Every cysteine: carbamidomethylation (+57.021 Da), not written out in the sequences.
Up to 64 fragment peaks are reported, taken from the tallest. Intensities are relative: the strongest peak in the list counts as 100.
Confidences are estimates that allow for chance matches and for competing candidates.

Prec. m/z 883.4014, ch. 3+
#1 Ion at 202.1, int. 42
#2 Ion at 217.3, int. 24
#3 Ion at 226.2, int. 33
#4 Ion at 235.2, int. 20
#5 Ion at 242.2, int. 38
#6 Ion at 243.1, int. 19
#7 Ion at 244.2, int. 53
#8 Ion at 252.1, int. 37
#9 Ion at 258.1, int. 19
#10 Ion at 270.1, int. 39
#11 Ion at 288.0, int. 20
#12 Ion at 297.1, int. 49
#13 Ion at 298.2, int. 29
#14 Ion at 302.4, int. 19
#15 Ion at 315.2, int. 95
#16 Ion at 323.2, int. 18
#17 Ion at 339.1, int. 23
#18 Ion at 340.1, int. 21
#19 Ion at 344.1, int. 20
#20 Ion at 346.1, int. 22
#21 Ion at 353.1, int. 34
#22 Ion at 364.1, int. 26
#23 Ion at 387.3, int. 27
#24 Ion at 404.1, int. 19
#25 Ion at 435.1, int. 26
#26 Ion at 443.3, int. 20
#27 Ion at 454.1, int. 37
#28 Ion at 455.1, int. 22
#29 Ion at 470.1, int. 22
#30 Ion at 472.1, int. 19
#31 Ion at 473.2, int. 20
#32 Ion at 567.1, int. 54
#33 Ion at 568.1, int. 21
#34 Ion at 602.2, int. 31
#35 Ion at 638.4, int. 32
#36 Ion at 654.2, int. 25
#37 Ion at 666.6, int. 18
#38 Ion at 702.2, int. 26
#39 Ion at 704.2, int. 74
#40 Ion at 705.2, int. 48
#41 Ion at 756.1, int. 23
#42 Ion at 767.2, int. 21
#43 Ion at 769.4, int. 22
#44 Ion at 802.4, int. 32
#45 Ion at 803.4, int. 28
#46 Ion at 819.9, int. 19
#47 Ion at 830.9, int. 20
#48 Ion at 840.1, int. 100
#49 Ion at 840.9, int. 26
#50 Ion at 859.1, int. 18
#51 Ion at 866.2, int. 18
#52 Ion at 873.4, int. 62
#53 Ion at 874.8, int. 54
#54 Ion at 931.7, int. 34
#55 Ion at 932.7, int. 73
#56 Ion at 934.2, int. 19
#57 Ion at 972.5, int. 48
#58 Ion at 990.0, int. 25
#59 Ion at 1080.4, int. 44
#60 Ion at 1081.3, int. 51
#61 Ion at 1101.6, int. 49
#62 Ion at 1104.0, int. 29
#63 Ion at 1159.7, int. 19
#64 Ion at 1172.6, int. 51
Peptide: NSLQNNDPSPATAEEGGYVHYQEK
P(correct): 99%
Modifications: none
Precursor error: +1.4 ppm
Matched intensity: 29%
Bond coverage: 10 of 23
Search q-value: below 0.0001
Neutral mass: 2647.182 Da
Peak annotations:
#1 Ion at 202.1, int. 42 b2
#2 Ion at 217.3, int. 24 ?
#3 Ion at 226.2, int. 33 ?
#4 Ion at 235.2, int. 20 ?
#5 Ion at 242.2, int. 38 ?
#6 Ion at 243.1, int. 19 ?
#7 Ion at 244.2, int. 53 ?
#8 Ion at 252.1, int. 37 ?
#9 Ion at 258.1, int. 19 y2-18
#10 Ion at 270.1, int. 39 ?
#11 Ion at 288.0, int. 20 ?
#12 Ion at 297.1, int. 49 ?
#13 Ion at 298.2, int. 29 ?
#14 Ion at 302.4, int. 19 ?
#15 Ion at 315.2, int. 95 b3
#16 Ion at 323.2, int. 18 ?
#17 Ion at 339.1, int. 23 ?
#18 Ion at 340.1, int. 21 ?
#19 Ion at 344.1, int. 20 ?
#20 Ion at 346.1, int. 22 ?
#21 Ion at 353.1, int. 34 ?
#22 Ion at 364.1, int. 26 ?
#23 Ion at 387.3, int. 27 ?
#24 Ion at 404.1, int. 19 y3
#25 Ion at 435.1, int. 26 ?
#26 Ion at 443.3, int. 20 b4
#27 Ion at 454.1, int. 37 ?
#28 Ion at 455.1, int. 22 ?
#29 Ion at 470.1, int. 22 ?
#30 Ion at 472.1, int. 19 ?
#31 Ion at 473.2, int. 20 ?
#32 Ion at 567.1, int. 54 y4
#33 Ion at 568.1, int. 21 y4 isotope
#34 Ion at 602.2, int. 31 ?
#35 Ion at 638.4, int. 32 ?
#36 Ion at 654.2, int. 25 ?
#37 Ion at 666.6, int. 18 ?
#38 Ion at 702.2, int. 26 ?
#39 Ion at 704.2, int. 74 y5
#40 Ion at 705.2, int. 48 ?
#41 Ion at 756.1, int. 23 y13(2+)
#42 Ion at 767.2, int. 21 ?
#43 Ion at 769.4, int. 22 ?
#44 Ion at 802.4, int. 32 ?
#45 Ion at 803.4, int. 28 ?
#46 Ion at 819.9, int. 19 ?
#47 Ion at 830.9, int. 20 y15-18(2+)
#48 Ion at 840.1, int. 100 y15(2+)
#49 Ion at 840.9, int. 26 ?
#50 Ion at 859.1, int. 18 ?
#51 Ion at 866.2, int. 18 b8-17
#52 Ion at 873.4, int. 62 ?
#53 Ion at 874.8, int. 54 ?
#54 Ion at 931.7, int. 34 y17(2+)
#55 Ion at 932.7, int. 73 ?
#56 Ion at 934.2, int. 19 ?
#57 Ion at 972.5, int. 48 ?
#58 Ion at 990.0, int. 25 ?
#59 Ion at 1080.4, int. 44 y9
#60 Ion at 1081.3, int. 51 ?
#61 Ion at 1101.6, int. 49 ?
#62 Ion at 1104.0, int. 29 y20(2+)
#63 Ion at 1159.7, int. 19 ?
#64 Ion at 1172.6, int. 51 ?

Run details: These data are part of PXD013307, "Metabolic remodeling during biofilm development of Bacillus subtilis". Sample origin: Bacillus subtilis subsp. subtilis NCIB 3610 = ATCC 6051 = DSM 10. The sample: strain: NCIB 3610; material: pellicle biofilm cells; time: 32 h. Digest: trypsin. Fragmentation was carried out by HCD. Expect fragment mass errors of up to 0.5 m/z.